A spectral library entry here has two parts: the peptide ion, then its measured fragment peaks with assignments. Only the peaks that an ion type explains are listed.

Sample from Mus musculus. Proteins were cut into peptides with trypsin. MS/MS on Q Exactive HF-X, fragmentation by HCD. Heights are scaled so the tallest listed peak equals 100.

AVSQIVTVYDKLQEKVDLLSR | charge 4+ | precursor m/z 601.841
171.113 56.8% [b2],
175.119 44.0% [y1],
329.182 53.3% [int. SQI],
378.168 8.2% [int. VYD],
428.246 7.4% [int. VSQI],
488.321 32.7% [y4],
702.414 32.0% [y6],
722.414 16.9% [y12++],
803.943 69.9% [y13++],
853.476 33.6% [y14++],
853.976 39.1% [y14++ M+1],
903.999 100.0% [y15++],
953.537 76.0% [y16++],
1010.078 38.3% [y17++],
1087.606 29.0% [y9],
1200.686 20.9% [y10],
1202.674 3.8% [precursor++]
P(correct): 99%